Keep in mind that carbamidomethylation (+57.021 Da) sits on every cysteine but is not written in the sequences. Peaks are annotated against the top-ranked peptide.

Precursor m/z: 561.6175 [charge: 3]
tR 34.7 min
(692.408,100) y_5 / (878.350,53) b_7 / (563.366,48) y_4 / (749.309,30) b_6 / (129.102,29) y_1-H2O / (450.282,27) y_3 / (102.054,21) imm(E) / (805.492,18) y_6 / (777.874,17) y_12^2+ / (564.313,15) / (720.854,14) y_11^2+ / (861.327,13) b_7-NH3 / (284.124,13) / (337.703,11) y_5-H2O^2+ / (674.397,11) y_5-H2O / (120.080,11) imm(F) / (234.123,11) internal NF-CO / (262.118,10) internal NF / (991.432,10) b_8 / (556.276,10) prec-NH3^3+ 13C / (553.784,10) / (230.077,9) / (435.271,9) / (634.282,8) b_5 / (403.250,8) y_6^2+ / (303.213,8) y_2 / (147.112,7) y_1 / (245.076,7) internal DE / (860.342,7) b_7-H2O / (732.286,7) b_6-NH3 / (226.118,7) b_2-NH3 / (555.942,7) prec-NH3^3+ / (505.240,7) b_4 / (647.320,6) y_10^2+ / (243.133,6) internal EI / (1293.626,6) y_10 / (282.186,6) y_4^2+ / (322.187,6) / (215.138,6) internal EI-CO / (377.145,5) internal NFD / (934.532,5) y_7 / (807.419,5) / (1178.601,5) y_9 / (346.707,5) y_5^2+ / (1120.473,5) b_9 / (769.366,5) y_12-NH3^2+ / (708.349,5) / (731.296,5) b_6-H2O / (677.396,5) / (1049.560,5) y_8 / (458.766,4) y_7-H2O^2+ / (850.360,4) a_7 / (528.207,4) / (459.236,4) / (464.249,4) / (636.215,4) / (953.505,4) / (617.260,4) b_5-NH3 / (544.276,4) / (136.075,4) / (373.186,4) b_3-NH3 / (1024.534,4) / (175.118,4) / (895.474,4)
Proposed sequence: KNFDEDEIELFRK - almost certain
Modified residues: none; Calculated mass: 1681.8312 Da; Mass error: -0.3 ppm; Share of listed intensity explained: 84%; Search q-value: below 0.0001; Residues whose order the peaks leave open: none

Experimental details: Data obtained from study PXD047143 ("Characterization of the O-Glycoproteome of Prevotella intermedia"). Sample: Prevotella intermedia ATCC 25611 = DSM 20706. Recorded for this sample: strain: ATCC 25611. The proteins underwent trypsin digestion. The instrument used was Orbitrap Fusion Lumos.